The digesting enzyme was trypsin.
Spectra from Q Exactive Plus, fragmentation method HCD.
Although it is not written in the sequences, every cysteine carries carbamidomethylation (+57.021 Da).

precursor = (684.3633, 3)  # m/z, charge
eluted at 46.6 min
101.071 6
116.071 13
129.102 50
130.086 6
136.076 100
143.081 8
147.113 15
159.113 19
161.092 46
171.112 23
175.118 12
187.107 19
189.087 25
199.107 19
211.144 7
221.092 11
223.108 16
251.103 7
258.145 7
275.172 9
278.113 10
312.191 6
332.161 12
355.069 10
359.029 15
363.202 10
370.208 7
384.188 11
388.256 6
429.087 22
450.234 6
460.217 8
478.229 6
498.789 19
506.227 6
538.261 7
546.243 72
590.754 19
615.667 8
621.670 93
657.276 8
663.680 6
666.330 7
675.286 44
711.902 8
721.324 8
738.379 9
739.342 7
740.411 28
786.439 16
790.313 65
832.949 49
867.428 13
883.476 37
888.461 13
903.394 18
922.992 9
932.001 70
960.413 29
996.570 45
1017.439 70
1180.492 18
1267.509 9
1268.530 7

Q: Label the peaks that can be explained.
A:
immonium Q	101.071
y1-18	129.102
y1-17	130.086
y1	147.113
a2	161.092
b2	189.087
a3	258.145
y2	275.172
int. PLT	312.191
int. PGSK	370.208
int. PTGQ	384.188
y3	388.256
y9^2	498.789
y19^3	621.670
y14^2	711.902
y15^2	740.411
y7	786.439
y17^2	832.949
y18^2	883.476
y19-18^2	922.992
y19^2	932.001
y9	996.570

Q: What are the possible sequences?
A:
1. TSPTGQGGPGSKPLTPAELQK (99%)
Apparently also in the isolation window: VSYGGLDEPNCR, 2+, precursor 683.81. Ions: y1 175.118, b2 187.107, y4 546.243, y5 675.286, y6 790.313, y7 903.394, y8 960.413, y9 1017.439